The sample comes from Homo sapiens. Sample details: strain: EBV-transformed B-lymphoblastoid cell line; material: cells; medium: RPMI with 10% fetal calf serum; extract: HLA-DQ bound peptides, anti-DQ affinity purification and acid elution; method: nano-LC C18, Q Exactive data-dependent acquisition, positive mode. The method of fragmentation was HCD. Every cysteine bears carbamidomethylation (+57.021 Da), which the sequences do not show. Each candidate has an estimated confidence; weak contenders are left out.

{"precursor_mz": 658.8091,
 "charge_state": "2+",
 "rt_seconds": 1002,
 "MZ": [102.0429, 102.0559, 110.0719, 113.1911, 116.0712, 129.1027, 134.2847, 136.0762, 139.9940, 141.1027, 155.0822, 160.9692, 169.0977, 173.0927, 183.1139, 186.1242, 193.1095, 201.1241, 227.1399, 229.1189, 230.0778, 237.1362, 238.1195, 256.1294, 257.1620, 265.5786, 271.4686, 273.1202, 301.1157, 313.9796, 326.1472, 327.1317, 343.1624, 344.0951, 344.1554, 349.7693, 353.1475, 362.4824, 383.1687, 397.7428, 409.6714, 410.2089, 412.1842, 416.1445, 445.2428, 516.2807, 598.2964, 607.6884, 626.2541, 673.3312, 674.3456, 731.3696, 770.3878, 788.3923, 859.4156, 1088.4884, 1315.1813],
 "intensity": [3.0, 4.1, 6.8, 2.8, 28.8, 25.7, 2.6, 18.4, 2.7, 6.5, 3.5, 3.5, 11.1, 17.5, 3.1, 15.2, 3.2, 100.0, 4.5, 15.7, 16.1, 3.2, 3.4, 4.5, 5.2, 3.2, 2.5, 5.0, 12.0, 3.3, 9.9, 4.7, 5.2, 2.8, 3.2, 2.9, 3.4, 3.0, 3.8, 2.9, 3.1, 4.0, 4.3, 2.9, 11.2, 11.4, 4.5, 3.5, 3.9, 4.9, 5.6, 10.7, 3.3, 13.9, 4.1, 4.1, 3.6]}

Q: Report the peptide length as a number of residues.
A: Number of residues: 16.

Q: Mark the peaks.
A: [(116.0712, "y1"), (173.0927, "y2"), (445.2428, "y5"), (516.2807, "y6"), (674.3456, "y8"), (731.3696, "y9"), (788.3923, "y10"), (229.1189, "b2"), (343.1624, "b4"), (155.0822, "y2-H2O"), (770.3878, "y10-H2O"), (201.1241, "a2"), (186.1242, "internal GK"), (230.0778, "internal GGD"), (257.1620, "internal AGK"), (273.1202, "internal GGGT"), (301.1157, "internal GGDA")]

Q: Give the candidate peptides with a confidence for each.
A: DIGGDAGGGTAGKSGP
Assignment confidence: near certain, 99%

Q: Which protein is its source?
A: E3 ubiquitin-protein ligase MARCHF9 (MARCHF9, Q86YJ5), residues 269 to 284.

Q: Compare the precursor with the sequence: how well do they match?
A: The error is +2.4 ppm, given a calculated m/z of 658.8075.